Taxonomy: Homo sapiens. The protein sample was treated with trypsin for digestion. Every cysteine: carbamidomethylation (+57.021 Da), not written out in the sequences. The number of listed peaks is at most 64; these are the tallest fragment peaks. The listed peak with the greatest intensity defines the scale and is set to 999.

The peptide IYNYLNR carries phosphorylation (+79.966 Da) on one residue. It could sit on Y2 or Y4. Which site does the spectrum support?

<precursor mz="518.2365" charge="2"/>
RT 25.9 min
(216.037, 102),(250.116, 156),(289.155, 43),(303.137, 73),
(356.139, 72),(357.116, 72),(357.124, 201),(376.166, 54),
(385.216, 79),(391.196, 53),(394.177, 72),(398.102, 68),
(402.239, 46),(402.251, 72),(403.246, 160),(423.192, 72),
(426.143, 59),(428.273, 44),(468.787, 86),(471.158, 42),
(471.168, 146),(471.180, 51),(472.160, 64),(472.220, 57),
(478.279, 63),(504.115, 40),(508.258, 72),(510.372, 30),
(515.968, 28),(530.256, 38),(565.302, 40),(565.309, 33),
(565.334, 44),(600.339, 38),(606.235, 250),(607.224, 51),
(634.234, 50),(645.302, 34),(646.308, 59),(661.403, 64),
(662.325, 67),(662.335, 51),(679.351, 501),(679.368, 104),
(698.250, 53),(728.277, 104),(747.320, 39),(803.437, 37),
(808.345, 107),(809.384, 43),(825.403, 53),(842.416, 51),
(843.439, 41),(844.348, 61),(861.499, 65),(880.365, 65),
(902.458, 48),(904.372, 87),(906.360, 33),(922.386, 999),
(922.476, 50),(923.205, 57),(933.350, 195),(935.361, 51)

Result: site Y2, IY[Phospho]NYLNR. Putting the modification on Y2 matches b2 at 357.124, b3 at 471.168 and y5 at 679.351; putting it on Y4 does not.

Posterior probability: 99%
Peak identities:
  357.124 b2
  385.216 y3-NH3
  402.251 y3
  471.168 b3
  565.309 y4
  606.235 a4
  634.234 b4
  662.325 y5-NH3
  679.351 y5
  747.320 b5
  844.348 b6-NH3
  922.386 y6